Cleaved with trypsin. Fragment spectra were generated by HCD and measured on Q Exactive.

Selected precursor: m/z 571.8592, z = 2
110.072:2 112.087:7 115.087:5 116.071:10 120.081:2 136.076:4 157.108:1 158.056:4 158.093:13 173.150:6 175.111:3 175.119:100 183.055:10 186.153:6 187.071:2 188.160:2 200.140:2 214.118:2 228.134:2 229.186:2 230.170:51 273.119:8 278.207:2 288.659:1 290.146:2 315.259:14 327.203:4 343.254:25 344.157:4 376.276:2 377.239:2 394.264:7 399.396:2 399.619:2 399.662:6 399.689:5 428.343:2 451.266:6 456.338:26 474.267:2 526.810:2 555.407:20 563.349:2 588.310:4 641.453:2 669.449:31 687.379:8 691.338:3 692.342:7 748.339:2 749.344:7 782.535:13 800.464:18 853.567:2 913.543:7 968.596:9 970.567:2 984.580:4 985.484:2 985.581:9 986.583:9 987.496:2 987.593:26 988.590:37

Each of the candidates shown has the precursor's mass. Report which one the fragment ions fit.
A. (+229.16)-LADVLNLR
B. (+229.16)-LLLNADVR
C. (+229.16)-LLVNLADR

(+229.16)-LLVNLADR (C). Matched b and y ions per candidate: 4 for A, 6 for B and 13 for C.

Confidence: secure, 99%
Labelled peaks:
- y1, 175.12
- y2, 290.15
- y4, 474.27
- y5, 588.31
- y6, 687.38
- y7, 800.46
- b1, 343.25
- b2, 456.34
- b3, 555.41
- b4, 669.45
- b5, 782.54
- b6, 853.57
- b7, 968.60
- y1-H2O, 157.11
- y1-NH3, 158.09
- y2-NH3, 273.12
- y3-NH3, 344.16
- a1, 315.26
- a2, 428.34
- a4, 641.45
- precursor-NH3^2, 563.35
- int(AD), 187.07
- int(NL-CO), 200.14
- int(VN), 214.12
- int(NL), 228.13
- int(LVN), 327.20
- R-NH3 immonium, 112.09
- cleaved tag, 230.17